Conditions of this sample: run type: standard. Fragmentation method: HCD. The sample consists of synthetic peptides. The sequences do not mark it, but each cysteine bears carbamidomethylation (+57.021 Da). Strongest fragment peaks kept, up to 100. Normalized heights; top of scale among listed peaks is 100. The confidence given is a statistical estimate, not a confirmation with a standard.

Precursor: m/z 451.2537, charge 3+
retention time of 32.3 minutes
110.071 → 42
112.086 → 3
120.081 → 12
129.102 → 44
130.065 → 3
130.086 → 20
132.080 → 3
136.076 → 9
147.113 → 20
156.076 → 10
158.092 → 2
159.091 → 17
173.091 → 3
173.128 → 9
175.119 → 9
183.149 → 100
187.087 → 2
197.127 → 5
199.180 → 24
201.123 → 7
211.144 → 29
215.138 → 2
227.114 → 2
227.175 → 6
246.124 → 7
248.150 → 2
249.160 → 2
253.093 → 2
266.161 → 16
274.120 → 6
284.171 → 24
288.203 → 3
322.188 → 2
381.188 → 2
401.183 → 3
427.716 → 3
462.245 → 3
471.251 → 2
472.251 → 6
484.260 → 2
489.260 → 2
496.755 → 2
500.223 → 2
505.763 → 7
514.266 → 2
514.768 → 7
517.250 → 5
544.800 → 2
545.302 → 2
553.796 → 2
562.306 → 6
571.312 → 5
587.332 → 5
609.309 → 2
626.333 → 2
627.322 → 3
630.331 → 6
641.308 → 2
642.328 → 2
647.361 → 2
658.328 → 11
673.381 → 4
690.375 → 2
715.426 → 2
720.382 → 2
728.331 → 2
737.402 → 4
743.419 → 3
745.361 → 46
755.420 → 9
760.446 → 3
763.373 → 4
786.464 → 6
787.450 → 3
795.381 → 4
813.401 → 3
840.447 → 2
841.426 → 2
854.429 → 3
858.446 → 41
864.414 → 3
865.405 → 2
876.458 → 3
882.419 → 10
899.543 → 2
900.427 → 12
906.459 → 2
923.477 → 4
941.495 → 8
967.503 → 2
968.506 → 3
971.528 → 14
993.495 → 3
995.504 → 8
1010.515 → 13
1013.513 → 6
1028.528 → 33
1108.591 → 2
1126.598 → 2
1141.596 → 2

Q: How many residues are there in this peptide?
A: Peptide length = 11 residues.

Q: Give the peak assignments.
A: 147.113: y1, 284.171: y2, 755.420: y6, 941.495: y7, 471.251: y7²⁺, 1028.528: y8, 514.768: y8²⁺, 571.312: y9²⁺, 211.144: b2, 129.102: y1-H2O, 130.086: y1-NH3, 266.161: y2-H2O, 381.188: y3-H2O, 737.402: y6-H2O, 923.477: y7-H2O, 462.245: y7-H2O²⁺, 1010.515: y8-H2O, 505.763: y8-H2O²⁺, 562.306: y9-H2O²⁺, 183.149: a2, 173.128: internal-IS-CO, 199.180: internal-II-CO, 201.123: internal-IS, 227.175: internal-II, 246.124: internal-SW-CO, 253.093: internal-DH, 274.120: internal-SW, 472.251: internal-SRLD, 517.250: internal-SWSR, 110.071: imm(H), 112.086: imm(R-NH3), 159.091: imm(W)

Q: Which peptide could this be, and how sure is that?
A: PIISWSRLDHK
Estimated confidence: 99%
Other candidates: none in contention

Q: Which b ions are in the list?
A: b2.

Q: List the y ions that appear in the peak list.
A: y1, y2, y6, y7, y8 and y9.

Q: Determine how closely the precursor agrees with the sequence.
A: From the calculated m/z, 451.2542, an error of -1.1 ppm follows.

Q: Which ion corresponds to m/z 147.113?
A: m/z 147.113 = y1; the last residue (K), charge 1+.